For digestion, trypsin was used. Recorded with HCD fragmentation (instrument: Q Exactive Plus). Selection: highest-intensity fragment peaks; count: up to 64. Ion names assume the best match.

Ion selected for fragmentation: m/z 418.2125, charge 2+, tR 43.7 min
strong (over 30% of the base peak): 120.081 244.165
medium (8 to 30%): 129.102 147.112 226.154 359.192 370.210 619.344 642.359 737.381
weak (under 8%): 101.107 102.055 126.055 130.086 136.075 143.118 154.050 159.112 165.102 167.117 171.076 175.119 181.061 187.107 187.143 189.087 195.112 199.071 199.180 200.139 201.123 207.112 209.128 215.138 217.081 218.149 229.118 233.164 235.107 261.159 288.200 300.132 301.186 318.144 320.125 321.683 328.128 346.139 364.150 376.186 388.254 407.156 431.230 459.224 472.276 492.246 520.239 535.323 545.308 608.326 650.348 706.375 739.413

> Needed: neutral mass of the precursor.
Mass (neutral) 834.410 Da, computed as (m/z − 1.00728) × 2.

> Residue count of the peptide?
Residue count: 7.

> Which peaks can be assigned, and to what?
244.165 y2
120.081 imm(F)
129.102 y1-H2O
147.112 y1
359.192 y3
226.154 y2-H2O
619.344 y5
472.276 y4
376.186 FLD internal
199.071 b2-H2O
346.139 b3-H2O
130.086 y1-NH3
233.164 FL-CO internal
189.087 a2
102.055 a1
261.159 FL internal
207.112 SF-CO internal
217.081 b2
235.107 SF internal
706.375 y6
101.107 imm(K)
229.118 LD internal
364.150 b3
459.224 b4-H2O
201.123 LD-CO internal

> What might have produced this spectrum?
ESFLDPK
Probability correct: 0.99
Competing matches: nothing close
Probable co-eluting peptide: VSDFGLAK (2+, m/z 418.73): b2 187.107, y2 218.149, y4 388.254, y5 535.323, y6 650.348, y7 737.381